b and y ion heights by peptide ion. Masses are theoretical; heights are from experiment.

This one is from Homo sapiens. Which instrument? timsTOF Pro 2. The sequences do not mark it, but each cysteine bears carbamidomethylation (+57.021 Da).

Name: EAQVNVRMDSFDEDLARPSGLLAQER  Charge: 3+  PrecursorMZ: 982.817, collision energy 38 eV
655.881  100.0 "y12²⁺"
777.915  35.6 "y14²⁺"
797.426  27.4 "b7"
1043.494  28.8 "b9"
1166.055  27.4 "b21²⁺"
1521.664  58.9 "b13"

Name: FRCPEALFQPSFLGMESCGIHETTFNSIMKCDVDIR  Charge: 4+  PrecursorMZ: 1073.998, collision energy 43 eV
288.203  79.2 "y2"
403.230  14.3 "y3"
453.229  32.5 "y7²⁺"
502.298  32.5 "y4"
511.250  58.4 "b8²⁺"
518.749  100.0 "y8²⁺"
575.279  77.9 "b9²⁺"
575.291  32.5 "y9²⁺"
623.805  74.0 "b10²⁺"
740.856  29.9 "b12²⁺"
761.340  13.0 "b6"
797.398  85.7 "b13²⁺"
825.909  72.7 "b14²⁺"
874.424  81.8 "b7"
891.429  90.9 "b15²⁺"
914.932  39.0 "y15²⁺"
983.461  32.5 "y16²⁺"
999.466  58.4 "b17²⁺"
1021.492  70.1 "b8"
1036.491  42.8 "y8"
1068.514  29.9 "y18²⁺"
1079.481  81.8 "b18²⁺"
1148.530  26.0 "y19²⁺"
1149.551  16.9 "b9"
1149.575  68.8 "y9"
1192.046  26.0 "y20²⁺"
1256.567  42.8 "y21²⁺"
1322.087  32.5 "y22²⁺"
1350.598  62.4 "y23²⁺"
1350.650  27.3 "y11"
1524.190  54.5 "y26²⁺"
1572.704  35.1 "b27²⁺"
1572.717  92.2 "y27²⁺"

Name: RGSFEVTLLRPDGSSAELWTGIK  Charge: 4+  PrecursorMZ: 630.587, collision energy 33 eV
317.218  51.7 "y3"
418.266  71.9 "y4"
448.230  89.9 "b4"
577.273  28.1 "b5"
580.333  24.7 "b10²⁺"
604.345  39.3 "y5"
676.341  24.7 "b6"
686.373  100.0 "b12²⁺"
714.883  62.9 "b13²⁺"
717.429  11.2 "y6"
801.915  66.3 "b15²⁺"
815.433  23.6 "y15²⁺"
837.434  41.6 "b16²⁺"
846.472  28.1 "y7"
871.975  43.8 "y16²⁺"
901.955  25.9 "b17²⁺"
917.509  40.5 "y8"
972.033  25.9 "y18²⁺"
1159.658  46.1 "b10"

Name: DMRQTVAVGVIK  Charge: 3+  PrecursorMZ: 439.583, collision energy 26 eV
260.197  3.2 "y2"
266.121  26.7 "b4²⁺"
316.645  22.9 "b5²⁺"
359.265  2.9 "y3"
366.179  8.7 "b6²⁺"
403.176  31.0 "b3"
416.287  45.5 "y4"
515.355  48.4 "y5"
531.234  14.5 "b4"
535.838  9.3 "y10²⁺"
586.392  100.0 "y6"
601.358  7.0 "y11²⁺"
632.282  52.7 "b5"
685.461  10.1 "y7"
731.350  22.0 "b6"
802.388  9.3 "b7"

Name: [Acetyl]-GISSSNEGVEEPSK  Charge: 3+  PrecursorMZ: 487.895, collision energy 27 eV
300.155  25.8 "b3"
460.240  86.0 "y4"
589.283  100.0 "y5"
625.281  29.0 "y12²⁺"
1002.437  17.2 "b10"

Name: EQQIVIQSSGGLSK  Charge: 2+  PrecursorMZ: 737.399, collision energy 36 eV
234.145  54.3 "y2"
258.108  100.0 "b2"
386.167  76.1 "b3"
404.250  38.0 "y4"
461.272  29.3 "y5"
499.251  60.9 "b4"
548.304  10.9 "y6"
598.320  39.1 "b5"
635.336  54.3 "y7"
711.404  25.0 "b6"
763.394  91.3 "y8"
876.479  80.4 "y9"
975.547  98.9 "y10"
1088.631  62.0 "y11"
1127.569  10.9 "b11"
1216.690  59.8 "y12"
1240.653  44.6 "b12"

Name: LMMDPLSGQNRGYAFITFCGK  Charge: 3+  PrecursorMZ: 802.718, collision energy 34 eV
245.132  100.0 "b2"
364.165  9.8 "y3"
491.199  22.5 "b4"
511.233  32.3 "y4"
588.252  47.1 "b5"
612.281  22.5 "y5"
717.353  63.7 "y12²⁺"
725.365  22.5 "y6"
788.368  20.6 "b7"
809.893  46.1 "y14²⁺"
853.409  44.1 "y15²⁺"
872.433  32.3 "y7"
897.937  23.5 "b16²⁺"
909.951  45.1 "y16²⁺"
943.471  22.5 "y8"
958.478  64.7 "y17²⁺"
973.448  9.8 "b9"
1015.991  53.9 "y18²⁺"
1081.511  21.6 "y19²⁺"
1147.032  80.4 "y20²⁺"

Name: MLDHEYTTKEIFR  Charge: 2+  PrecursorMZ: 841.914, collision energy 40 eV
245.132  46.0 "b2"
360.159  84.0 "b3"
435.271  46.0 "y3"
497.218  20.0 "b4"
564.314  42.0 "y4"
626.260  70.0 "b5"
692.409  100.0 "y5"
789.324  54.0 "b6"
793.457  20.0 "y6"
894.504  20.0 "y7"
1057.568  50.0 "y8"
1186.610  26.0 "y9"
1438.696  68.0 "y11"

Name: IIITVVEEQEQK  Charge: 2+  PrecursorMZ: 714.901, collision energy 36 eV
441.307  37.3 "b4"
661.315  18.6 "y5"
768.487  18.6 "b7"
790.358  86.4 "y6"
889.426  42.4 "y7"
897.529  84.8 "b8"
988.495  100.0 "y8"
1089.542  76.3 "y9"
1202.626  35.6 "y10"
1315.710  33.9 "y11"

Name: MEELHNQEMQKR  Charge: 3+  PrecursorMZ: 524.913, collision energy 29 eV
261.090  23.2 "b2"
431.272  23.2 "y3"
467.232  64.6 "y7²⁺"
535.762  26.3 "y8²⁺"
562.313  44.4 "y4"
592.304  100.0 "y9²⁺"
656.825  21.2 "y10²⁺"
691.356  38.4 "y5"
721.346  44.4 "y11²⁺"
819.414  70.7 "y6"
933.457  75.8 "y7"
1011.420  38.4 "b8"
1183.600  23.2 "y9"

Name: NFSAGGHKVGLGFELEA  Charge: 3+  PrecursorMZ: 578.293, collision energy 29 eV
262.119  12.5 "b2"
349.151  98.7 "b3"
534.231  57.5 "b6"
563.294  17.5 "b12²⁺"
628.835  12.5 "y12²⁺"
671.290  17.5 "b7"
692.865  100.0 "y14²⁺"
701.349  51.3 "b14²⁺"
757.891  88.8 "b15²⁺"
835.420  36.3 "y8"
898.453  12.5 "b9"
955.474  13.7 "b10"
1068.558  13.7 "b11"
1384.722  25.0 "y14"
1514.775  27.5 "b15"

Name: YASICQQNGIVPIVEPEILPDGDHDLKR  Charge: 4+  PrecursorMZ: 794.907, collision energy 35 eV
235.108  48.0 "b2"
303.214  24.8 "y2"
322.140  28.8 "b3"
334.696  42.4 "y5²⁺"
416.298  33.6 "y3"
420.720  36.8 "y7²⁺"
435.224  19.2 "b4"
526.760  16.8 "y9²⁺"
583.302  9.6 "y10²⁺"
595.254  9.6 "b5"
668.384  46.4 "y5"
752.891  35.2 "y13²⁺"
817.413  36.0 "y14²⁺"
840.432  35.2 "y7"
851.372  8.0 "b7"
866.947  66.4 "y15²⁺"
923.489  30.4 "y16²⁺"
955.459  16.0 "y8"
965.415  48.0 "b8"
972.015  100.0 "y17²⁺"
1021.549  46.4 "y18²⁺"
1022.436  32.0 "b9"
1052.512  43.2 "y9"
1135.520  36.0 "b10"
1165.596  45.6 "y10"
1234.589  8.8 "b11"
1504.775  16.8 "y13"
1633.818  8.0 "y14"

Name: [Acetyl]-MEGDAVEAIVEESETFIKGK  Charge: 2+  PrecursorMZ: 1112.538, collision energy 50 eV
204.134  64.6 "y2"
332.229  52.3 "y3"
360.122  33.8 "b3"
445.313  8.5 "y4"
475.149  63.1 "b4"
546.186  100.0 "b5"
645.255  36.2 "b6"
774.297  60.0 "b7"
845.335  17.7 "b8"
909.504  20.0 "y8"
958.419  16.9 "b9"
1038.547  22.3 "y9"
1057.487  28.5 "b10"
1167.589  23.1 "y10"
1186.530  8.5 "b11"
1266.658  10.0 "y11"
1379.742  16.9 "y12"
1450.779  16.9 "y13"
1579.821  32.3 "y14"